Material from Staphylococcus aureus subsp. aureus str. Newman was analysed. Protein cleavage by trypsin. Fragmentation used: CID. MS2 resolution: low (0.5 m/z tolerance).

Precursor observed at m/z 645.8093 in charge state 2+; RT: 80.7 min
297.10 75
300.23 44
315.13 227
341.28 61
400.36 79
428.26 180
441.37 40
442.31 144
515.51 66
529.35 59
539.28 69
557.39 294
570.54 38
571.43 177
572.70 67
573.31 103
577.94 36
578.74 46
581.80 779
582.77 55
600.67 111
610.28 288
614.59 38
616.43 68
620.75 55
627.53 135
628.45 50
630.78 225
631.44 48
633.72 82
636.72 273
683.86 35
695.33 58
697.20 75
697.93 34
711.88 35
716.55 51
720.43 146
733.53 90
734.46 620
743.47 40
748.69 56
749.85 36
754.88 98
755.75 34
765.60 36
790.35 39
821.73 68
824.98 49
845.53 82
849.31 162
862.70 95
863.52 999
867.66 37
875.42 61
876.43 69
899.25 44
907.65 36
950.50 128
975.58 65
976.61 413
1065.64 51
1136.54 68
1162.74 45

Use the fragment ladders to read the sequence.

Precursor: m/z 645.8093; charge: 2+; neutral mass: 1289.604 Da.

y fragments, read from the C-terminus, starting with one water and one proton (19.018):
y 341.28: +322.26 = a stretch that the mass alone does not identify
y 442.31: +101.03 = T
y 571.43: +129.12 = E
y 734.46: +163.03 = Y
y 863.52: +129.06 = E
y 976.61: +113.09 = L/I
y 1162.74: +186.13 = W
Interval from the last y ion to the full peptide (MH+): 127.87 = possibly K/Q, or A + G (order not shown)

From the N-terminus, the b series, with one proton (1.007) as its origin:
b 315.13: +314.12 = possibly K/Q + W (order not shown)
b 428.26: +113.13 = L/I
b 557.39: +129.13 = E
b 720.43: +163.04 = Y
b 950.50: +230.07 = possibly D + D, or E + T, or M + V (order not shown)
b 1065.64: +115.14 = D
b 1136.54: +70.90 = A
Taking water and the last b ion from MH+ leaves 136.06 = a stretch that the mass alone does not identify

Partial sequence: <gap 127.87>WLEYETDA<gap 136.06>. Leu and Ile weigh the same, so both are written L.

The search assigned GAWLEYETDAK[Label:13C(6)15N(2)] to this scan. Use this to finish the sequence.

127.87: GA, 128.059 by calculation
136.06: K[Label:13C(6)15N(2)], 136.109 by calculation
Its calculated mass is 1289.602 Da, and the precursor gives 1289.604.

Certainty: 0.99
Marked peaks: 315.13 is b3; 341.28 is y3; 400.36 is a4; 428.26 is b4; 442.31 is y4; 529.35 is a5; 539.28 is b5-H2O; 557.39 is b5; 571.43 is y5; 581.80 is y9++; 636.72 is p-H2O++; 720.43 is b6; 734.46 is y6; 845.53 is y7-H2O; 863.52 is y7; 950.50 is b8; 976.61 is y8; 1065.64 is b9; 1136.54 is b10; 1162.74 is y9